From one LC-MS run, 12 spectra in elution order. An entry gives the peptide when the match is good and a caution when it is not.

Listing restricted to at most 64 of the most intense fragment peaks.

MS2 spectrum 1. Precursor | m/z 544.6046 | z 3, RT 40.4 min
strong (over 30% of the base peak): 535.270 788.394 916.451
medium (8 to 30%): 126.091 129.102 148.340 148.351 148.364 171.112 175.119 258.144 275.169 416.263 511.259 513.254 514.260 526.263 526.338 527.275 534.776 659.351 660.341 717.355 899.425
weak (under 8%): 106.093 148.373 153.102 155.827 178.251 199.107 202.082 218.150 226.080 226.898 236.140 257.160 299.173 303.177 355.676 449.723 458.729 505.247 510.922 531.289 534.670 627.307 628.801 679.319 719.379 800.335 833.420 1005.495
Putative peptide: TPNSNLTANSNKDQK (prob. 0.90)
Modified residues: none; Precursor mass error: +0.5 ppm; Explained intensity: 19%; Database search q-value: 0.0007
Identified fragments:
m/z 275.17: y2+
m/z 719.38: y6+
m/z 833.42: y7+
m/z 1005.50: y9+
m/z 660.34: y12++
m/z 717.36: y13++
m/z 510.92: y14+++
m/z 199.11: b2+
m/z 627.31: b6+
m/z 679.32: b13++
m/z 129.10: y1-H2O+
m/z 257.16: y2-H2O+
m/z 258.14: y2-NH3+
m/z 171.11: a2+
m/z 511.26: y14+++ 13C

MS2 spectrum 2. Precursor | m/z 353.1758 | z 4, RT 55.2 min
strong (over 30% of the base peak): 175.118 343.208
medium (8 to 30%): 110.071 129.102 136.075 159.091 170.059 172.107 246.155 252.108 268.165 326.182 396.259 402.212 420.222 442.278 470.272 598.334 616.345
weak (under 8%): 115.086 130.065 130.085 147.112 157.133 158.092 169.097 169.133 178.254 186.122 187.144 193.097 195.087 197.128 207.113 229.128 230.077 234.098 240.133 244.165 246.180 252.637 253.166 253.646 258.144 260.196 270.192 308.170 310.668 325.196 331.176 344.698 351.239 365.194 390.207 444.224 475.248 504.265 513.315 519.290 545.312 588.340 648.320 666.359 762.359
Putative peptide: GGHIPWNDEKEK (prob. 0.90)
Modified residues: none; Precursor mass error: +0.4 ppm; Explained intensity: 16%; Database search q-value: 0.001
Identified fragments:
m/z 147.11: y1+
m/z 252.11: b3+
m/z 365.19: b4+
m/z 648.32: b6+
m/z 762.36: b7+
m/z 129.10: y1-H2O+
m/z 130.09: y1-NH3+
m/z 258.14: y2-H2O+
m/z 234.10: b3-H2O+
m/z 110.07: Imm-H
m/z 159.09: Imm-W

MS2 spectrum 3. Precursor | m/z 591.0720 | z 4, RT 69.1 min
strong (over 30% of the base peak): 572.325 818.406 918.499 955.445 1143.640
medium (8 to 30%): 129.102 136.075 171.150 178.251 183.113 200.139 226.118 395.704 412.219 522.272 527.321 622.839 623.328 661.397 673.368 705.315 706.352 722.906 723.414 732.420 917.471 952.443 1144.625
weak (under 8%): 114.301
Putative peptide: YSKPDGGIVVTTPQSVATADVKK (prob. 0.90)
Modified residues: none; Precursor mass error: +0.1 ppm; Explained intensity: 64%; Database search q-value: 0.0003
Identified fragments:
m/z 661.40: y6+
m/z 732.42: y7+
m/z 1143.64: y11+
m/z 572.33: y11++
m/z 622.84: y12++
m/z 673.37: y13++
m/z 722.91: y14++
m/z 705.32: b7+
m/z 818.41: b8+
m/z 917.47: b9+
m/z 129.10: y1-H2O+
m/z 226.12: internal-PQ
m/z 412.22: internal-PQSV
m/z 136.08: Imm-Y
m/z 723.41: y14++ 13C

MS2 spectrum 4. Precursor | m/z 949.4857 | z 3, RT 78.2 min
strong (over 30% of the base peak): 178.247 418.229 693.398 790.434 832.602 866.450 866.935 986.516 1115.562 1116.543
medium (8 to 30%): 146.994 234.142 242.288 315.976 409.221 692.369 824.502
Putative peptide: SLAHSTIIYEPPSSSVSGATAGTITPSSK (prob. 0.60) or something unlisted (prob. 0.40)
Identified fragments:
m/z 234.14: y2+
m/z 418.23: y4+
m/z 790.43: y8+
m/z 866.45: y19++
m/z 409.22: b4+
m/z 986.52: b9+
m/z 1115.56: b10+
m/z 692.37: b7-H2O+

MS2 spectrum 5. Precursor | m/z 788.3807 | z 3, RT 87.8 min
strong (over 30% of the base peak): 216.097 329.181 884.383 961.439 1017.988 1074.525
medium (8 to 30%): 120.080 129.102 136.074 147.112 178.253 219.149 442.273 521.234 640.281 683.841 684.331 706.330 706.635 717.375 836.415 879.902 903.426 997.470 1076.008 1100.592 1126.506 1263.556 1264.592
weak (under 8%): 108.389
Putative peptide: SQLLYSHSLAHELAEYC[+71.0371]EAK (prob. 0.90)
Identified fragments:
m/z 147.11: y1+
m/z 521.23: y4+
m/z 884.38: y7+
m/z 997.47: y8+
m/z 1126.51: y9+
m/z 1263.56: y10+
m/z 879.90: y15++
m/z 961.44: y16++
m/z 1017.99: y17++
m/z 1074.53: y18++
m/z 216.10: b2+
m/z 329.18: b3+
m/z 442.27: b4+
m/z 1100.59: b10+
m/z 683.84: b12++
m/z 129.10: y1-H2O+
m/z 136.07: Imm-Y

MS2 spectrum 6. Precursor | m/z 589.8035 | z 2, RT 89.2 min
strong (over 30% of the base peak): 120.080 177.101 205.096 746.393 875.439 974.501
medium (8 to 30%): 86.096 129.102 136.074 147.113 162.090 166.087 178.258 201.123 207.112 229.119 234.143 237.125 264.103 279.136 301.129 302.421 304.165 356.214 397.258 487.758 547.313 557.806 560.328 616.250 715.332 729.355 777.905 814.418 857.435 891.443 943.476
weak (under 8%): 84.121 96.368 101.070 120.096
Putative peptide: GFVEWYHLK (prob. 0.99)
Modified residues: none; Precursor mass error: +0.4 ppm; Explained intensity: 70%; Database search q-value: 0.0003
Identified fragments:
m/z 147.11: y1+
m/z 397.26: y3+
m/z 560.33: y4+
m/z 746.39: y5+
m/z 875.44: y6+
m/z 974.50: y7+
m/z 487.76: y7++
m/z 205.10: b2+
m/z 304.17: b3+
m/z 129.10: y1-H2O+
m/z 857.44: y6-H2O+
m/z 177.10: a2+
m/z 201.12: internal-VE-CO
m/z 229.12: internal-VE
m/z 301.13: internal-YH
m/z 616.25: internal-EWYH
m/z 86.10: Imm-L/I
m/z 120.08: Imm-F
m/z 136.07: Imm-Y

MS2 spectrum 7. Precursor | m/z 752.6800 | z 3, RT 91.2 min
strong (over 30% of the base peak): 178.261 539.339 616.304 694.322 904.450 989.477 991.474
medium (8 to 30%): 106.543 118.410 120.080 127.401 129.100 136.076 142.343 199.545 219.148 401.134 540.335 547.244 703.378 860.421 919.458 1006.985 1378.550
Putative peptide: RGSDLSPFEM(ox)ESPLFEENR (prob. 0.90)
Modified residues: oxidation on M10; Precursor mass error: +0.8 ppm; Explained intensity: 58%; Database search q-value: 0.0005
Identified fragments:
m/z 547.24: y4+
m/z 694.32: y5+
m/z 904.45: y7+
m/z 991.47: y8+
m/z 616.30: b6+
m/z 860.42: b8+
m/z 989.48: b9+
m/z 120.08: Imm-F

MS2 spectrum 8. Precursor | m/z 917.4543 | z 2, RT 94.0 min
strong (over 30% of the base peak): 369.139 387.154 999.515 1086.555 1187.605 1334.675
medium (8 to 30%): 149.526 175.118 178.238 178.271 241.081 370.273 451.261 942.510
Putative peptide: EEQIFTSGYASAVYIR (prob. 0.99)
Modified residues: none; Precursor mass error: -0.2 ppm; Explained intensity: 86%; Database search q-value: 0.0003
Identified fragments:
m/z 175.12: y1+
m/z 451.26: y3+
m/z 942.51: y8+
m/z 999.52: y9+
m/z 1086.56: y10+
m/z 1187.61: y11+
m/z 1334.68: y12+
m/z 387.15: b3+
m/z 241.08: b2-H2O+
m/z 369.14: b3-H2O+

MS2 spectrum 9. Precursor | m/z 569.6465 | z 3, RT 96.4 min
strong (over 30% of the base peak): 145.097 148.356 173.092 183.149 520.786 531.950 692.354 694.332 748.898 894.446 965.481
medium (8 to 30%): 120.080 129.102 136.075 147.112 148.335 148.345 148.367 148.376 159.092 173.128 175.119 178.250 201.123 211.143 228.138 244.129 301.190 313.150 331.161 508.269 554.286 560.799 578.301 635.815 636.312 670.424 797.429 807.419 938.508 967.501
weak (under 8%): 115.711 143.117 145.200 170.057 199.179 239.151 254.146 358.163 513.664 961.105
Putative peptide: IPIIDDPELWPSRR (prob. 0.99)
Modified residues: none; Precursor mass error: +1.5 ppm; Explained intensity: 40%; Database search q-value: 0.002
Identified fragments:
m/z 175.12: y1+
m/z 520.79: y8++
m/z 578.30: y9++
m/z 635.82: y10++
m/z 692.35: y11++
m/z 748.90: y12++
m/z 797.43: y13++
m/z 531.95: y13+++
m/z 211.14: b2+
m/z 183.15: a2+
m/z 554.29: internal-PIIDD
m/z 159.09: Imm-W
m/z 636.31: y10++ 13C

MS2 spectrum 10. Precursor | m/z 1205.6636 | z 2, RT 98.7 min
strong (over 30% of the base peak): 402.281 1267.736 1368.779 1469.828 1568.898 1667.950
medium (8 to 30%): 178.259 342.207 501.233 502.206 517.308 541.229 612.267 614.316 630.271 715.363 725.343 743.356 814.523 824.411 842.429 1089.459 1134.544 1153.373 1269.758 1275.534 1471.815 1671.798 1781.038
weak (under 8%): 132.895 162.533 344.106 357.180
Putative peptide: ESGIDGALVVTTPQEVALLDVRK (prob. 0.90)
Modified residues: none; Precursor mass error: +0.5 ppm; Explained intensity: 72%; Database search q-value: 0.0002
Identified fragments:
m/z 402.28: y3+
m/z 517.31: y4+
m/z 1267.74: y11+
m/z 1368.78: y12+
m/z 1469.83: y13+
m/z 1568.90: y14+
m/z 1667.95: y15+
m/z 1781.04: y16+
m/z 630.27: b7+
m/z 743.36: b8+
m/z 842.43: b9+
m/z 541.23: b6-H2O+
m/z 725.34: b8-H2O+
m/z 824.41: b9-H2O+
m/z 715.36: a8+

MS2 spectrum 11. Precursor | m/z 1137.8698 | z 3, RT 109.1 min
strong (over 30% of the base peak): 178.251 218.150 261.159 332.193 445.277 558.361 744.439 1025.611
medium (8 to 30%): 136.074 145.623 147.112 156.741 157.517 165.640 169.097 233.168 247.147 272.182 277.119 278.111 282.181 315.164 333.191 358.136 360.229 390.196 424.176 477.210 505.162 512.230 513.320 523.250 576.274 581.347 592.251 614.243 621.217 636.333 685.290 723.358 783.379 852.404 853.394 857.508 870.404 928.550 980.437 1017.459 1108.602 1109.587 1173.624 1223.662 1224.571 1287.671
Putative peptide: IFVFEFSM(ox)PSDTSGSAYNQDM(ox)PAIWLLNAK (prob. 0.90)
Modified residues: oxidation on M8 and oxidation on M21; Precursor mass error: +1.1 ppm; Explained intensity: 62%; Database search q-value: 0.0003
Identified fragments:
m/z 147.11: y1+
m/z 218.15: y2+
m/z 332.19: y3+
m/z 445.28: y4+
m/z 558.36: y5+
m/z 744.44: y6+
m/z 928.55: y8+
m/z 1025.61: y9+
m/z 1287.67: y11+
m/z 261.16: b2+
m/z 360.23: b3+
m/z 636.33: b5+
m/z 1017.46: b8+
m/z 315.16: y3-NH3+
m/z 233.17: a2+
m/z 169.10: internal-PA
m/z 277.12: internal-FE
m/z 278.11: internal-YN
m/z 282.18: internal-PAI
m/z 358.14: internal-NQD
m/z 477.21: internal-AYNQ
m/z 523.25: internal-FVFE
m/z 581.35: internal-PAIWL
m/z 136.07: Imm-Y

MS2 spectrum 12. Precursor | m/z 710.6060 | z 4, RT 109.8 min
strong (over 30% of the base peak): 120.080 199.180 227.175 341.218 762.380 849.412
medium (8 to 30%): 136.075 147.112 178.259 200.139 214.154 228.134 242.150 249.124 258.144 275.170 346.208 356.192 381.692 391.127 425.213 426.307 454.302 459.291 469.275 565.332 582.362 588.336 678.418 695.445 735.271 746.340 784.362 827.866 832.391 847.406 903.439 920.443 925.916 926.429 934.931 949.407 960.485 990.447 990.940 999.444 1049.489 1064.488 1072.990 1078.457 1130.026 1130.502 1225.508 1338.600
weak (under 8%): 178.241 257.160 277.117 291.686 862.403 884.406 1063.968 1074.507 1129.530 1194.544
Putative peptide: LLNIQIFETIYHASM[+15.9949]EASC[+71.0371]ELAQK (prob. 0.90)
Identified fragments:
m/z 147.11: y1+
m/z 275.17: y2+
m/z 346.21: y3+
m/z 459.29: y4+
m/z 588.34: y5+
m/z 762.38: y6+
m/z 381.69: y6++
m/z 849.41: y7+
m/z 425.21: y7++
m/z 920.44: y8+
m/z 1049.49: y9+
m/z 746.34: y13++
m/z 827.87: y14++
m/z 884.41: y15++
m/z 934.93: y16++
m/z 999.44: y17++
m/z 1072.99: y18++
m/z 1129.53: y19++
m/z 227.18: b2+
m/z 341.22: b3+
m/z 454.30: b4+
m/z 582.36: b5+
m/z 695.45: b6+
m/z 960.49: b16++
m/z 257.16: y2-H2O+
m/z 258.14: y2-NH3+
m/z 832.39: y7-NH3+
m/z 903.44: y8-NH3+
m/z 925.92: y16-H2O++
m/z 926.43: y16-NH3++
m/z 990.45: y17-H2O++
m/z 990.94: y17-NH3++
m/z 1063.97: y18-H2O++
m/z 1064.49: y18-NH3++
m/z 565.33: b5-NH3+
m/z 678.42: b6-NH3+
m/z 199.18: a2+
m/z 426.31: a4+
m/z 200.14: internal-LN-CO
m/z 214.15: internal-IQ-CO
m/z 228.13: internal-LN
m/z 242.15: internal-IQ
m/z 249.12: internal-FE-CO
m/z 277.12: internal-FE
m/z 356.19: internal-NIQ
m/z 391.13: internal-SC[+71.0371]E
m/z 469.28: internal-LNIQ
m/z 120.08: Imm-F
m/z 136.08: Imm-Y
m/z 1130.03: y19++ 13C

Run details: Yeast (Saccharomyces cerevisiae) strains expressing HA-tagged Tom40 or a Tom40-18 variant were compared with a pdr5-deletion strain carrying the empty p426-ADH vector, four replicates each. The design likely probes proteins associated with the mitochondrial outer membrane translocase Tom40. Protease used: trypsin. Acquired with HCD fragmentation.